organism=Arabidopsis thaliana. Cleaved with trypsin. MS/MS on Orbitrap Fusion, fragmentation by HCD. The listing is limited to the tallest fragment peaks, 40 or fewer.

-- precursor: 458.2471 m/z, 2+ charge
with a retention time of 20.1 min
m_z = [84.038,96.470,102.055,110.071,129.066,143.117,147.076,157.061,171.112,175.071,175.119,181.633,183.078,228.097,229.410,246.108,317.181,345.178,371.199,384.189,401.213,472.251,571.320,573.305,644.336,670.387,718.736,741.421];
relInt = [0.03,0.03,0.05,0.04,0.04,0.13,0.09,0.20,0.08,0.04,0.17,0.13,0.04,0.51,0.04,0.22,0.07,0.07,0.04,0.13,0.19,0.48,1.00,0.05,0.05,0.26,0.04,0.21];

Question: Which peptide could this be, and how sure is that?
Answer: SSAVVAPER
How sure: 99%

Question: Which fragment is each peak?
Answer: y5 571.32, b3-H2O 228.10, y4 472.25, y6 670.39, b3 246.11, y7 741.42, b2-H2O 157.06, y3 401.21, y1 175.12, y3-NH3 384.19, internal-AV-CO 143.12, a2 147.08, internal-AV 171.11, b4 345.18, a4 317.18, imm(E) 102.06, b2 175.07

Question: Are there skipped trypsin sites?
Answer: There are none.

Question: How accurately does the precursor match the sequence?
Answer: The mass error is -2.7 ppm, as the calculated m/z is 458.2483.